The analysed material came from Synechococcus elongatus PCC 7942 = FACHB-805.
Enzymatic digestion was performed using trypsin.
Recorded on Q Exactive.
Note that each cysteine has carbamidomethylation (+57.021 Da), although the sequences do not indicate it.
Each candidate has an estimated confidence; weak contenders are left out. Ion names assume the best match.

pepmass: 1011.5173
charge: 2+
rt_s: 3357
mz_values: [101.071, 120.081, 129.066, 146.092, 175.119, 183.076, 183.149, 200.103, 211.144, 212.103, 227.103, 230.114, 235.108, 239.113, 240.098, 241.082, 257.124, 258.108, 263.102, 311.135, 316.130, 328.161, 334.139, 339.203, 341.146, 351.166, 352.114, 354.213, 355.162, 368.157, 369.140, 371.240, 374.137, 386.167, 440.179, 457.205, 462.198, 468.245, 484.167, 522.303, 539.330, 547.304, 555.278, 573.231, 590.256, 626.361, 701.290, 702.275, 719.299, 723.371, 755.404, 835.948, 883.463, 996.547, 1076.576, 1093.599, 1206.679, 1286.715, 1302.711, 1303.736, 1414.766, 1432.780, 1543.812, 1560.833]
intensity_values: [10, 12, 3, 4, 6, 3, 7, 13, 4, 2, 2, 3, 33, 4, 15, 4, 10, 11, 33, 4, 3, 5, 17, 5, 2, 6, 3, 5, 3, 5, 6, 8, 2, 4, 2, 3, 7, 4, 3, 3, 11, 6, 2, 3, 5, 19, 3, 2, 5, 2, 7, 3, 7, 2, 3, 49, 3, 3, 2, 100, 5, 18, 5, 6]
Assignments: 1303.736 = y12; 1093.599 = y10; 235.108 = a2; 263.102 = b2; 626.361 = y6; 1432.780 = y13; 334.139 = b3; 240.098 = int(QE-H2O); 200.103 = int(AQ); 120.081 = imm. F; 539.330 = y5; 258.108 = int(QE); 257.124 = int(QQ); 101.071 = imm. Q; 371.240 = y3; 883.463 = y8; 183.149 = int(PL-CO); 755.404 = y7; 462.198 = b4; 1560.833 = y14; 175.119 = y1; 547.304 = y10^2; 719.299 = b6; 368.157 = int(QQE-H2O); 1543.812 = y14-NH3; 1414.766 = y13-H2O; 328.161 = int(AQQ); 354.213 = y3-NH3; 590.256 = b5; 339.203 = int(PLQ); 386.167 = int(QQE); 211.144 = int(PL); 468.245 = int(QEPL); 457.205 = int(AQQE); 522.303 = y5-NH3; 1206.679 = y11; 701.290 = b6-H2O; 230.114 = int(QE-CO); 316.130 = b3-H2O; 1286.715 = y12-NH3; 835.948 = y15-H2O^2; 1076.576 = y10-NH3; 355.162 = int(QEP); 573.231 = b5-NH3; 996.547 = y9; 227.103 = int(EP); 555.278 = int(PLQES); 702.275 = b6-NH3
Best hit: DFAQQEPLPLQESPAPVR
P(correct): 99%
Mods: none | Precursor error: -0.9 ppm